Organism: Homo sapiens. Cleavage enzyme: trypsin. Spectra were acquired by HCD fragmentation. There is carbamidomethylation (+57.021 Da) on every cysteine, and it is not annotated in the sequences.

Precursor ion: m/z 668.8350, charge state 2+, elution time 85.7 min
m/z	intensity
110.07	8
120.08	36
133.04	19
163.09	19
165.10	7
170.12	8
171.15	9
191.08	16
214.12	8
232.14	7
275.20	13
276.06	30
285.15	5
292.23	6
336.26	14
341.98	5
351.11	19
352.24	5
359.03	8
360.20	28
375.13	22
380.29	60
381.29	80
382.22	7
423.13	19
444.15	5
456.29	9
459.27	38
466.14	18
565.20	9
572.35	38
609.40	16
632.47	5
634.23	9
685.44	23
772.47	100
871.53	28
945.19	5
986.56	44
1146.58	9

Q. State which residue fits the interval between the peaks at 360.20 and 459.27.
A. The residue mass of valine (V) is 99.07, which matches the gap of 99.07.

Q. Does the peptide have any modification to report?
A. Yes, list carbamylation on the N-terminus.

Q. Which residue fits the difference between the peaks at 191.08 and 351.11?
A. Between the peaks lies a gap of 160.03, matching cysteine (C) with carbamidomethylation, for which the residue mass is 160.03.

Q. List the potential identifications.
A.
1. [Carbamyl]-FCDVSLLVQGR, probability 0.90

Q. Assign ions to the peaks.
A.
y7 772.47
y9 986.56
y5 572.35
y4 459.27
imm. F 120.08
internal CD 276.06
y8 871.53
y3 360.20
y6 685.44
internal CDV 375.13
imm. C(cam) 133.04
a1 163.09
b2 351.11
b3 466.14
b1 191.08
b5-H2O 634.23
y10 1146.58
b4 565.20
y2 232.14
internal VQG 285.15

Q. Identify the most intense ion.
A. m/z 772.47 corresponds to y7, i.e. the last 7 residues (SLLVQGR), charge 1+.

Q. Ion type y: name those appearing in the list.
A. y2, y3, y4, y5, y6, y7, y8, y9 and y10.